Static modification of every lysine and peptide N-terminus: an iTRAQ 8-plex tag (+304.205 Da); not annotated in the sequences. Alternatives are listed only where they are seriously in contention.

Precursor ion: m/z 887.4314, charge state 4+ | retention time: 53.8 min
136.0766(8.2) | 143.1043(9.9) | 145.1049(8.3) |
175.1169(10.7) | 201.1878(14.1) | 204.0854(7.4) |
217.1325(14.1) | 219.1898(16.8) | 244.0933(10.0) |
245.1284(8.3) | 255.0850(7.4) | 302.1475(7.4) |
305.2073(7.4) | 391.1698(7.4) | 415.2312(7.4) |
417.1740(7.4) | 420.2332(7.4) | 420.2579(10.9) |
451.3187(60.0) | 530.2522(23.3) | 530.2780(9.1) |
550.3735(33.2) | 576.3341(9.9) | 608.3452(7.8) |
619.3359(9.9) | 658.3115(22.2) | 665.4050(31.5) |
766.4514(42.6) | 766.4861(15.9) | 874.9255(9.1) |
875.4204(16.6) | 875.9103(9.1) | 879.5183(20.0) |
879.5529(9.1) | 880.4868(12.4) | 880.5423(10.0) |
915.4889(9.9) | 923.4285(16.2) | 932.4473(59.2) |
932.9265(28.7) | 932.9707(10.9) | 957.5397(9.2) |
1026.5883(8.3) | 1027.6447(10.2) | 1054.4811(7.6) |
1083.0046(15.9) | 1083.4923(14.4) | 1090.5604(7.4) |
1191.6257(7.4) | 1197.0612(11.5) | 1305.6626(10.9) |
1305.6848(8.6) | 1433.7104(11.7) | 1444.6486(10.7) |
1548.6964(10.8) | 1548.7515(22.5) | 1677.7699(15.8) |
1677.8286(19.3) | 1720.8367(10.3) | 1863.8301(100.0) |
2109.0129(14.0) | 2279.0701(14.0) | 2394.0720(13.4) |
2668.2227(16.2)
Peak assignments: 1863.83 b13 | 451.32 y1 | 932.45 b13^2 | 766.45 y4 | 665.41 y3 | 1548.75 b10 | 658.31 internal PFGLDQ | 1677.83 b11 | 875.42 b12^2+i | 923.43 b13-H2O^2 | 2668.22 b20 | 1083.00 b16^2 | 217.13 internal PF-CO | 1433.71 b9 | 1197.06 b18^2 | 244.09 internal EN | 576.33 b2 | 879.55 y5 | 874.93 b12^2 | 1305.68 b8 | 245.13 internal PF | 1054.48 b15^2 | 302.15 internal PFG | 420.23 b1 | 415.23 internal PFGL | 1191.63 b7 | 417.17 internal DPFG
First choice: DRPLEFENQDEADPFGLDQFLTDVK [very strong, 99%]
Modified residues: only the fixed ones | Backbone bonds with an ion: 16 of 24 | Protein: SKI-interacting protein SKIP SNW domain-containing protein (Ahy_B05g074755, A0A444YZQ5) | Position in protein: 573-597 | Measured neutral mass: 3545.696 Da

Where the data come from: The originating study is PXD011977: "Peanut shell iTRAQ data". Sample origin: Arachis hypogaea. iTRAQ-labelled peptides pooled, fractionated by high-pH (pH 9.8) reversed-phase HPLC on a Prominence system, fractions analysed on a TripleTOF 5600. Sample details: run type: fraction series; material: shell; extract: high-pH reversed-phase peptide fraction; itraq channels: mixed treatment conditions. Digestion of the proteins employed trypsin. Measured on TripleTOF 5600.